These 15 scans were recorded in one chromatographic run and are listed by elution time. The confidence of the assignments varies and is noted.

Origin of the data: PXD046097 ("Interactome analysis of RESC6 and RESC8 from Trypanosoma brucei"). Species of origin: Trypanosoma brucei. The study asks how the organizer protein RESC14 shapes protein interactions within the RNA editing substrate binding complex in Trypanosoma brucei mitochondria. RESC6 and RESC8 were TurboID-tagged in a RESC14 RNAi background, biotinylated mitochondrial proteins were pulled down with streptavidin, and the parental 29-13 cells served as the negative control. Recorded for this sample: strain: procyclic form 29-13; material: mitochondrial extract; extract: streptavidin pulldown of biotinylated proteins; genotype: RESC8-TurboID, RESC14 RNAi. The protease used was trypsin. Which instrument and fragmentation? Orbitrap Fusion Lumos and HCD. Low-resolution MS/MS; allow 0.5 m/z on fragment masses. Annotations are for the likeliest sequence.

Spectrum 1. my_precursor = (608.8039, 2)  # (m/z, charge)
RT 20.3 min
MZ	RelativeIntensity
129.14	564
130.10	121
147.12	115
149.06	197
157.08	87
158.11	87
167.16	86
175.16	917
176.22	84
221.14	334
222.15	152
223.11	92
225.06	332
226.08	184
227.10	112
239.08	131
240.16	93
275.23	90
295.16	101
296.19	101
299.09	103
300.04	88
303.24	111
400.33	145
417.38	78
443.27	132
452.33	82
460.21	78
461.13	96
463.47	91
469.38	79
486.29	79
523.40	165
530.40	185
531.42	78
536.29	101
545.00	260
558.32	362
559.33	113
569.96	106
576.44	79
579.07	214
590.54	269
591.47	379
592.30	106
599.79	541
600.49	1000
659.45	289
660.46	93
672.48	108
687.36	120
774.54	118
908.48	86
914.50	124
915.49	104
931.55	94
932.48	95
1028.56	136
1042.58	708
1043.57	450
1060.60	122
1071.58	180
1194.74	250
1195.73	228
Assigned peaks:
- 175.16: y1 +R
- 460.21: y3 +ER
- 932.48: y7
- 545.00: y8++ +R
- 400.33: b3 +QRD
- 1042.58: b8
- 157.08: y1-H2O
- 158.11: y1-NH3
- 443.27: y3-NH3
- 914.50: y7-H2O
- 1071.58: y8-NH3
- 599.79: parent-H2O++
- 1043.57: b8 M+1
ID: QRDEEVERR
Probability: 0.55
Other possibilities: something unlisted, probability 0.45

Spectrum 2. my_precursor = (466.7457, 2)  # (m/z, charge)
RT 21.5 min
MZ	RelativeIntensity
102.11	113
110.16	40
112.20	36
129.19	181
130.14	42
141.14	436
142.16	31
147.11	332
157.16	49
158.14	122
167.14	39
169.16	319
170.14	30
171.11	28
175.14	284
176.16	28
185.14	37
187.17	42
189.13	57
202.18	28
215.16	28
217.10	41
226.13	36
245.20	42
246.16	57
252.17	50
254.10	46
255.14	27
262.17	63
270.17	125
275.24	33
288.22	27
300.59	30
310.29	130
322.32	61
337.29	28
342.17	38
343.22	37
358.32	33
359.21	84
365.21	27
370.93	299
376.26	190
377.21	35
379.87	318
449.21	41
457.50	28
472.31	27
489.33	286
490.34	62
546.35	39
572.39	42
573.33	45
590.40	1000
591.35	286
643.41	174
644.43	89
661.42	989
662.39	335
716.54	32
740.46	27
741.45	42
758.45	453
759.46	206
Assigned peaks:
- 175.14: y1 +R
- 246.16: y2 +A
- 359.21: y3 +L
- 716.54: y8
- 217.10: b2 +SE
- 758.45: b9
- 157.16: y1-H2O
- 158.14: y1-NH3
- 740.46: b9-H2O
- 189.13: a2
- 288.22: a3
- 489.33: a6
- 759.46: b9 M+1
ID: SEVGGSGLAR
Probability: 0.30
Other possibilities: something unlisted, probability 0.70

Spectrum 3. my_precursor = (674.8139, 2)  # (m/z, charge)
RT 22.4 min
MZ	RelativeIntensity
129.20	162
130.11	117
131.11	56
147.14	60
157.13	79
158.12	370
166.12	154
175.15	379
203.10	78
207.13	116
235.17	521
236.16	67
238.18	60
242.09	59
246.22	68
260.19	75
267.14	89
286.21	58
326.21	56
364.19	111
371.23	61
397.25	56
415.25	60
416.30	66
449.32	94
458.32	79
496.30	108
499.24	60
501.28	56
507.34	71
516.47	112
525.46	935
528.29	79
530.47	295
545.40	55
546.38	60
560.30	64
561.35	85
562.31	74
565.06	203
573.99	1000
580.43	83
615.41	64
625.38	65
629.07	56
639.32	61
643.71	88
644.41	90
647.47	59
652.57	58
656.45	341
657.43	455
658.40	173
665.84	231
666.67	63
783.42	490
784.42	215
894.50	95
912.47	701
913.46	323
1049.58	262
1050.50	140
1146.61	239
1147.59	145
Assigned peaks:
- 496.30: y4
- 625.38: y5 +E
- 783.42: y7 +GT
- 912.47: y8 +E
- 1049.58: y9 +H
- 525.46: y9++
- 1146.61: y10 +P
- 573.99: y10++
- 203.10: b2 +TT
- 157.13: y1-H2O
- 158.12: y1-NH3
- 894.50: y8-H2O
- 516.47: y9-H2O++
- 175.15: y1 or a2
- 665.84: parent-H2O++
- 784.42: y7 M+1
- 913.46: y8 M+1
- 1050.50: y9 M+1
- 1147.59: y10 M+1
ID: TTPHEGTESSFR
Probability: 0.98

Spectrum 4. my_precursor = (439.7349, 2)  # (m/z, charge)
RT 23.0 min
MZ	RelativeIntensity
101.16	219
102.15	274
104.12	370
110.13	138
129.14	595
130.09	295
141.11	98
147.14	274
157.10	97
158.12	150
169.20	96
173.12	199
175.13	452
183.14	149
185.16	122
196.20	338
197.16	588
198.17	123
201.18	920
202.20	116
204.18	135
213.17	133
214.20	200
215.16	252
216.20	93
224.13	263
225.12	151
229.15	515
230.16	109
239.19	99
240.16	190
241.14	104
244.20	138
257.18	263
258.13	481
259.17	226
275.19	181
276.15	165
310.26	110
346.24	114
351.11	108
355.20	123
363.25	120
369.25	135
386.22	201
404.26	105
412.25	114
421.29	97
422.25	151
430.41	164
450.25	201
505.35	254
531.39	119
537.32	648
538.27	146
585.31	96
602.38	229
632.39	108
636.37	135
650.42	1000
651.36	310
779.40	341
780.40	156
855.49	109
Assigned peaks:
- 175.13: y1 +R
- 276.15: y2 +T
- 363.25: y3 +S
- 450.25: y4 +S
- 537.32: y5 +S
- 650.42: y6 +L
- 779.40: y7 +E
- 229.15: b2 +VE
- 157.10: y1-H2O
- 158.12: y1-NH3
- 258.13: y2-H2O
- 346.24: y3-NH3
- 632.39: y6-H2O
- 585.31: b6-H2O
- 201.18: a2
- 538.27: y5 M+1
- 651.36: y6 M+1
- 780.40: y7 M+1
ID: VELSSSTR
Probability: 0.99

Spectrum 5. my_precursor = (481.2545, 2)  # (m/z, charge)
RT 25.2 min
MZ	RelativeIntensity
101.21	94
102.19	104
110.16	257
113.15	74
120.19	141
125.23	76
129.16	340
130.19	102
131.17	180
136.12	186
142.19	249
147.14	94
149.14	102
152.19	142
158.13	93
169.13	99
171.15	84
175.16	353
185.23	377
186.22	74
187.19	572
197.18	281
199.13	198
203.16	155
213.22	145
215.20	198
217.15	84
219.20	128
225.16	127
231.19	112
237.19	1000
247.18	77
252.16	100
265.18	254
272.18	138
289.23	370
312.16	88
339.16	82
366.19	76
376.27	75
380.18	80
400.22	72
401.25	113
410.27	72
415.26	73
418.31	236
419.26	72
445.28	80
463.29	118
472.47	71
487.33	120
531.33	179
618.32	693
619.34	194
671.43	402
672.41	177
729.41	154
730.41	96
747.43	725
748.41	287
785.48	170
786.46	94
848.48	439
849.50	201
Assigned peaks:
- 175.16: y1 +R
- 289.23: y2 +N
- 418.31: y3 +E
- 531.33: y4 +I
- 618.32: y5 +S
- 747.43: y6 +E
- 848.48: y7 +T
- 215.20: b2 +LT
- 158.13: y1-NH3
- 272.18: y2-NH3
- 400.22: y3-H2O
- 401.25: y3-NH3
- 729.41: y6-H2O
- 197.18: b2-H2O
- 187.19: a2
- 472.47: parent-H2O++
- 419.26: y3 M+1
- 619.34: y5 M+1
- 748.41: y6 M+1
- 849.50: y7 M+1
ID: LTESIENR
Probability: 0.99

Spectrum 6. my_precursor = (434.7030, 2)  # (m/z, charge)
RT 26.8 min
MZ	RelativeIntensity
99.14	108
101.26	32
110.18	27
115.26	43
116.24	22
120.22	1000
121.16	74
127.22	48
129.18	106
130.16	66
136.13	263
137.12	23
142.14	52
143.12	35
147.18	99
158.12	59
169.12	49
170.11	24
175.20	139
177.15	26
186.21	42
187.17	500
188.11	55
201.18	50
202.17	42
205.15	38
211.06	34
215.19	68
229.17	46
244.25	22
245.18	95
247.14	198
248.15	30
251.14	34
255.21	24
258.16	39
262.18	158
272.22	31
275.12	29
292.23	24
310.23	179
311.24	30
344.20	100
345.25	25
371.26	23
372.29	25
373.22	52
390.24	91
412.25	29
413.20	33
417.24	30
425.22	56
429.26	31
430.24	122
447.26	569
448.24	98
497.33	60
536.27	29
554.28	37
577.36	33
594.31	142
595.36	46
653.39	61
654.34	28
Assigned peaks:
- 175.20: y1 +R
- 262.18: y2 +S
- 187.17: b2 +EG
- 158.12: y1-NH3
- 245.18: y2-NH3
- 430.24: y3-H2O
- 577.36: y4-H2O
- 169.12: b2-H2O
- 120.22: imm(F)
ID: EGSFWSR
Probability: 0.80
Other possibilities: something unlisted, probability 0.20

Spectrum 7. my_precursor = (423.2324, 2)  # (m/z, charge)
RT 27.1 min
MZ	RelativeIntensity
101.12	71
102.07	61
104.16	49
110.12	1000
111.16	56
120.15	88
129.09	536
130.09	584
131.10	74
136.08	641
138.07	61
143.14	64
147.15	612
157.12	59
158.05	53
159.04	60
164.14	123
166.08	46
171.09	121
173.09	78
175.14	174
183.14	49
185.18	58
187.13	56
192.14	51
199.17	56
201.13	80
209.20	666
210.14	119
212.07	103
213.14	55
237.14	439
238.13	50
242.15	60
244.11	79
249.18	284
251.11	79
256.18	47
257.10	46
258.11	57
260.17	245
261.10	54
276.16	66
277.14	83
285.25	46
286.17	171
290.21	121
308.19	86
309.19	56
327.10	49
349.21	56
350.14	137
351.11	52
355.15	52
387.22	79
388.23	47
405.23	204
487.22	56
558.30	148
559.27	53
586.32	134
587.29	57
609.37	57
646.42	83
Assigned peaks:
- 147.15: y1 +K
- 260.17: y2 +L
- 609.37: y5 +ADY
- 237.14: b2 +HV
- 308.19: b3 +A
- 586.32: b5 +DY
- 129.09: y1-H2O
- 130.09: y1-NH3
- 290.21: b3-H2O
- 209.20: a2
- 558.30: a5
- 405.23: b4-H2O or y3-H2O
- 136.08: imm(Y)
- 587.29: b5 M+1
ID: HVADYLK
Probability: 0.85
Other possibilities: something unlisted, probability 0.15

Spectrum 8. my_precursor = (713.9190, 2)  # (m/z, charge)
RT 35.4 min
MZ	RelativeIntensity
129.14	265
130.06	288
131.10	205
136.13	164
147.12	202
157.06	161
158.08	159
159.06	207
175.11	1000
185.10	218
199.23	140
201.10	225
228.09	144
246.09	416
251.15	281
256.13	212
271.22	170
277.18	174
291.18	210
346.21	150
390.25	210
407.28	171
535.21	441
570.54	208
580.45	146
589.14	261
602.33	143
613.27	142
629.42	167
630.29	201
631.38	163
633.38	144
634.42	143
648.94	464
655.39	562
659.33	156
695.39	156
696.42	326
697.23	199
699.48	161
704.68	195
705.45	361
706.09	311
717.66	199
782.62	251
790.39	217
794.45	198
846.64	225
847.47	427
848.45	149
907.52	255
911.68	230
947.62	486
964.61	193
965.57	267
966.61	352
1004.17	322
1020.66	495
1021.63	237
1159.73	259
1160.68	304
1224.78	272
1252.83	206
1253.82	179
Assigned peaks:
- 175.11: y1 +R
- 794.45: y7
- 907.52: y8 +L
- 1020.66: y9 +L
- 589.14: y10++ +R
- 251.15: b2 +IH
- 407.28: b3 +R
- 633.38: b5 +LL
- 570.54: b10++
- 1252.83: b11 +L
- 157.06: y1-H2O
- 271.22: y2-NH3
- 1159.73: y10-NH3
- 390.25: b3-NH3
- 136.13: imm(Y)
- 1021.63: y9 M+1
- 1253.82: b11 M+1
ID: IHRLLQSYGALR
Probability: 0.95

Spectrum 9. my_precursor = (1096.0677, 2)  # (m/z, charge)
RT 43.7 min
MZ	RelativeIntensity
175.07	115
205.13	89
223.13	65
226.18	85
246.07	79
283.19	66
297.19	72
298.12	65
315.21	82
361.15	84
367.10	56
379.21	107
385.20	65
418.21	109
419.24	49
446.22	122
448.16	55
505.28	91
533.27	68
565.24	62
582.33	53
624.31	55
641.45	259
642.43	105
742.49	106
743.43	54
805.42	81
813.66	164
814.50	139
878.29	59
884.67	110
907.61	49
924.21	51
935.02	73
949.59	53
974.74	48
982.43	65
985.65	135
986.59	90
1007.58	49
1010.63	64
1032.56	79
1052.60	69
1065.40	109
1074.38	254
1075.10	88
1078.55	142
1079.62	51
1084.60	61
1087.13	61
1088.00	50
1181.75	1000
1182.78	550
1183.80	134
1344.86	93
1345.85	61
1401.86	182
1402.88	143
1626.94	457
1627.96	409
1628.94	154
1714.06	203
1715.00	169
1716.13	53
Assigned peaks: -
ID: unidentified

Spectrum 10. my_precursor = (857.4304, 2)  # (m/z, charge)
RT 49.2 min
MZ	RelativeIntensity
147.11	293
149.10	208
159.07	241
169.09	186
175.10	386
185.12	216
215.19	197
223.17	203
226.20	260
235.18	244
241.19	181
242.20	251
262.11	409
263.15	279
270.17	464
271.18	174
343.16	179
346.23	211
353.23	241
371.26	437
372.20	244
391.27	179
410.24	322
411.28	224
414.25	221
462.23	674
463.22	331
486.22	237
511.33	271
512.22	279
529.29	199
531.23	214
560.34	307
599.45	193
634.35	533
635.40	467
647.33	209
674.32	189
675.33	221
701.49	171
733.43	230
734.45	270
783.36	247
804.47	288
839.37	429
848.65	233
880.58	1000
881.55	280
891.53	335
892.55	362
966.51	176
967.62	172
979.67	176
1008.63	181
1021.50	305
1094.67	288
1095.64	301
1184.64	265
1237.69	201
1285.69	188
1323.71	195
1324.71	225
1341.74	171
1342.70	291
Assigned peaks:
- 175.10: y1 +R
- 486.22: y4 +SSH
- 599.45: y5 +I
- 783.36: y7 +AL
- 880.58: y8 +P
- 979.67: y9 +V
- 1094.67: y10 +D
- 1323.71: y12 +ND
- 391.27: b4
- 226.20: b3-H2O
- 848.65: parent-H2O++
- 881.55: y8 M+1
ID: ATAFNDDVPALISSHR
Probability: 0.85
Other possibilities: something unlisted, probability 0.15

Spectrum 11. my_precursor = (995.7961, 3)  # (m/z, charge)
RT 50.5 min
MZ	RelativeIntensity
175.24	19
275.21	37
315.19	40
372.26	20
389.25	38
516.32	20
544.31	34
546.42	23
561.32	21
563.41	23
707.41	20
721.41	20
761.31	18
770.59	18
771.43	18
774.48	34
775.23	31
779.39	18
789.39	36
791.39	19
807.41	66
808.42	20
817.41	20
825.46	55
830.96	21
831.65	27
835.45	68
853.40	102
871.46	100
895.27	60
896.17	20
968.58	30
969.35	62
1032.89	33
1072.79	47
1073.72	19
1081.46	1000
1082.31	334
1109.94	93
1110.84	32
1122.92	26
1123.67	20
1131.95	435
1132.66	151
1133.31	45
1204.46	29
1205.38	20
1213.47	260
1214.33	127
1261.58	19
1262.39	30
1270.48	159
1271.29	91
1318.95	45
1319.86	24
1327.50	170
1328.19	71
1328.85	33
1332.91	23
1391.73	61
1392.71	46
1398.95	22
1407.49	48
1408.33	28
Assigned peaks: -
ID: no reliable match

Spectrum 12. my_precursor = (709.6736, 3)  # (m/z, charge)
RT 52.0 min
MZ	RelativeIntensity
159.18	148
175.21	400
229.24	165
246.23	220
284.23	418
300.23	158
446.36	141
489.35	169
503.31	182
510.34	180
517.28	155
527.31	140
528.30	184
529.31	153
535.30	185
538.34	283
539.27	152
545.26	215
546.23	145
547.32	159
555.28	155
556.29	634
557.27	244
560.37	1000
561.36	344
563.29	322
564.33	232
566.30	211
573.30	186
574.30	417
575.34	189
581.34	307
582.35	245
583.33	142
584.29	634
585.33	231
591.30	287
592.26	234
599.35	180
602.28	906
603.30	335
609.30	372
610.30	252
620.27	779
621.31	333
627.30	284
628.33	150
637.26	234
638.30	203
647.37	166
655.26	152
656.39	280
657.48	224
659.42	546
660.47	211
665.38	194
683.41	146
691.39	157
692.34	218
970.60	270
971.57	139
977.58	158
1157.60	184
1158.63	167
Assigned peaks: -
ID: none found

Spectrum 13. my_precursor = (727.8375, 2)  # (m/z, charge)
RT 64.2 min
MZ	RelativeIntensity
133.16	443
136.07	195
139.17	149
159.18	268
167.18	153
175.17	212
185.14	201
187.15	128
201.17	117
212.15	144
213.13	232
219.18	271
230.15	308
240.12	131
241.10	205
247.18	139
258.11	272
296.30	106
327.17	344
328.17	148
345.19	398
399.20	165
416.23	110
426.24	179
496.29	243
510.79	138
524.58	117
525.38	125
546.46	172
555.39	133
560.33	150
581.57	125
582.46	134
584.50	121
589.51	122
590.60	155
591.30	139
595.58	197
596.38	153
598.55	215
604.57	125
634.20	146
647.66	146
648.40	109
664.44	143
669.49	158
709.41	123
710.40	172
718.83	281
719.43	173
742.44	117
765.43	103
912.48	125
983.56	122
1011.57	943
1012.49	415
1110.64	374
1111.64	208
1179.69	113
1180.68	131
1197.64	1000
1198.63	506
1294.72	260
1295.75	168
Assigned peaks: -
ID: not identified

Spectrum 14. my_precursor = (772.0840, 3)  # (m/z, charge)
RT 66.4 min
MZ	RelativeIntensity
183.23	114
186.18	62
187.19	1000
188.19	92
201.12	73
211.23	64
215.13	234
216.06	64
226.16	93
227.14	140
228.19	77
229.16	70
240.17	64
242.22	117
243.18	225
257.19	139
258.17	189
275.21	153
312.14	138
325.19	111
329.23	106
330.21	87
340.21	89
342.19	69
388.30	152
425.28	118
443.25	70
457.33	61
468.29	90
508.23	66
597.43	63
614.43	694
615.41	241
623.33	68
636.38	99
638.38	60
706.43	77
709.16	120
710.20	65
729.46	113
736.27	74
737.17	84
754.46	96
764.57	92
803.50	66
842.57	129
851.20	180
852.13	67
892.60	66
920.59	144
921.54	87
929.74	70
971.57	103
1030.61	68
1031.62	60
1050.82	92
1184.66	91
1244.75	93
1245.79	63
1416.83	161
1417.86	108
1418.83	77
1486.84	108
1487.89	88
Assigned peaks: -
ID: unknown

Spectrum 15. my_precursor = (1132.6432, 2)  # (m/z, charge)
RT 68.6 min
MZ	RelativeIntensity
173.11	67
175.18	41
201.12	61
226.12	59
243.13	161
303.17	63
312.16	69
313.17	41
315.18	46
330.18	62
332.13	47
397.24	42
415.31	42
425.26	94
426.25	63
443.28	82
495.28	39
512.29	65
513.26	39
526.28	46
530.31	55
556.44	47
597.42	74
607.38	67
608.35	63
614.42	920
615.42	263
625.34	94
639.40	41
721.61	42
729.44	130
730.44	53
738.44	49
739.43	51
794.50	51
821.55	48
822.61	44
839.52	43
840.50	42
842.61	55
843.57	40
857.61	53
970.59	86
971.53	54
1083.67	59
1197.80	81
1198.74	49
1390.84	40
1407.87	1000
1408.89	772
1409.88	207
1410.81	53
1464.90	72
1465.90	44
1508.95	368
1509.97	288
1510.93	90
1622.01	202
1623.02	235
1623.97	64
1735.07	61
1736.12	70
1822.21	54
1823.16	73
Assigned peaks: -
ID: none found